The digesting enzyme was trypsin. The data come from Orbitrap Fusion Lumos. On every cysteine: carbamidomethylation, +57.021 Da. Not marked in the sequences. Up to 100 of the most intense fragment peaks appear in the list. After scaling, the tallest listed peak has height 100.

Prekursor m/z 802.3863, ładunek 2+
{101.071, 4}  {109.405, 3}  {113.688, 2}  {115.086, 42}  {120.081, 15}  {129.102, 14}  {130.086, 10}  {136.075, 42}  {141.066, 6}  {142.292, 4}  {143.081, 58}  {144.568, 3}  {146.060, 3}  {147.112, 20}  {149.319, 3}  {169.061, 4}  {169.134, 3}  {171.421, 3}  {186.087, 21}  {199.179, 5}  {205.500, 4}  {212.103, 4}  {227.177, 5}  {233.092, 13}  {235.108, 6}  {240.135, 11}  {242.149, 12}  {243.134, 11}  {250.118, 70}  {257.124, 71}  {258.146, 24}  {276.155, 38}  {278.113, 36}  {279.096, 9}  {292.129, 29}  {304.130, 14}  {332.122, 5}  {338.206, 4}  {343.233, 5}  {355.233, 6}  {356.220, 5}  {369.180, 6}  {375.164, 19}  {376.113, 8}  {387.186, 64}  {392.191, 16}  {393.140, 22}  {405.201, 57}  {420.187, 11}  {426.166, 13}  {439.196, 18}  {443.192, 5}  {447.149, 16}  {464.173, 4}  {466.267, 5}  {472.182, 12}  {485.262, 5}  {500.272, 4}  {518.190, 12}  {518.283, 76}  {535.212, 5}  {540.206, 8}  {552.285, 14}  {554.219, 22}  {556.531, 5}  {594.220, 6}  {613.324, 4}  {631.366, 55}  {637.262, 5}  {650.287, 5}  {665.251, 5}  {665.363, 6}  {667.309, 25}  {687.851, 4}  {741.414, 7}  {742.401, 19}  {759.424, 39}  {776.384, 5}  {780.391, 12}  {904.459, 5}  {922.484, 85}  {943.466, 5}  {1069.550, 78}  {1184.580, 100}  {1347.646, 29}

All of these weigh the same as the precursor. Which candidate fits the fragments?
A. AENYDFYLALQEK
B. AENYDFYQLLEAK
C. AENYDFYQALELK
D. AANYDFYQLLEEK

Answer: D

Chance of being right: 99%
Matched peaks: 101.071 [imm(Q)] | 115.086 [a2] | 120.081 [imm(F)] | 129.102 [y1-H2O] | 130.086 [y1-NH3] | 136.075 [imm(Y)] | 143.081 [b2] | 147.112 [y1] | 186.087 [internal AN] | 199.179 [internal LL-CO] | 227.177 [internal LL] | 242.149 [internal QL] | 243.134 [internal LE] | 250.118 [internal NY-CO] | 257.124 [b3] | 258.146 [y2-H2O] | 276.155 [y2] | 278.113 [internal NY] | 279.096 [internal YD] | 292.129 [internal YQ] | 338.206 [internal LLE-H2O] | 355.233 [internal QLL] | 356.220 [internal LLE] | 387.186 [y3-H2O] | 392.191 [a4] | 393.140 [internal NYD] | 405.201 [y3] | 420.187 [b4] | 426.166 [internal YDF] | 439.196 [internal FYQ] | 485.262 [internal LLEE] | 500.272 [y4-H2O] | 518.190 [b5-NH3] | 518.283 [y4] | 535.212 [b5] | 540.206 [internal NYDF] | 552.285 [internal FYQL] | 631.366 [y5] | 665.251 [b6-NH3] | 741.414 [y6-H2O] | 742.401 [y6-NH3] | 759.424 [y6] | 922.484 [y7] | 1069.550 [y8] | 1184.580 [y9] | 1347.646 [y10]